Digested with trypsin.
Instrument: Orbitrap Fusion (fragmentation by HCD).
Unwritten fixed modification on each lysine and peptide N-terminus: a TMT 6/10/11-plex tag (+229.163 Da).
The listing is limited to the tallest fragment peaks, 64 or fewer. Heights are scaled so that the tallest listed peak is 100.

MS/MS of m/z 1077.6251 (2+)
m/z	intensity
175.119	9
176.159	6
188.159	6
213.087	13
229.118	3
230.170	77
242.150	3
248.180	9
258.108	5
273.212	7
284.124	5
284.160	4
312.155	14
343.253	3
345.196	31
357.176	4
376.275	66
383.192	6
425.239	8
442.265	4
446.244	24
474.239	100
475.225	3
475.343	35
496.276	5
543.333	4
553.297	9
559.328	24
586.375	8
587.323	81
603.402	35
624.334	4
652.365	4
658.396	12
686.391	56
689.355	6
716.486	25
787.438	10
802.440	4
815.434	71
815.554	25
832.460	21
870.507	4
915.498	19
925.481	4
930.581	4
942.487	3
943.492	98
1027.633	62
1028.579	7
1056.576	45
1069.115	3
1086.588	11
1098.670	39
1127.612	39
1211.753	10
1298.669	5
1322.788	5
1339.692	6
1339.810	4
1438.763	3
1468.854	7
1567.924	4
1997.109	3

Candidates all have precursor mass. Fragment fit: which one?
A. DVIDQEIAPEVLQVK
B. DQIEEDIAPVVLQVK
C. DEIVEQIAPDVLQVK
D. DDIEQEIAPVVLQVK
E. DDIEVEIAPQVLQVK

Chosen: C (DEIVEQIAPDVLQVK). In terms of matched b and y ions, the counts are 8 for A, 8 for B, 22 for C, 8 for D and 8 for E.

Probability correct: 0.99
Identified fragments:
mz,ion
376.275,y(1)
475.343,y(2)
603.402,y(3)
716.486,y(4)
815.554,y(5)
930.581,y(6)
1027.633,y(7)
1098.670,y(8)
1211.753,y(9)
1339.810,y(10)
1468.854,y(11)
1567.924,y(12)
345.196,b(1)
474.239,b(2)
587.323,b(3)
686.391,b(4)
815.434,b(5)
943.492,b(6)
1056.576,b(7)
1127.612,b(8)
1339.692,b(10)
1438.763,b(11)
586.375,y(3)-NH3
1322.788,y(10)-NH3
925.481,b(6)-H2O
446.244,a(2)
559.328,a(3)
658.396,a(4)
787.438,a(5)
915.498,a(6)
1028.579,a(7)
1069.115,prec-NH3^2
213.087,internal PD
229.118,internal VE
242.150,internal QI
258.108,internal EQ
284.124,internal APD
312.155,internal PDV
357.176,internal VEQ
383.192,internal APDV
425.239,internal PDVL
553.297,internal PDVLQ
652.365,internal PDVLQV
230.170,whole tag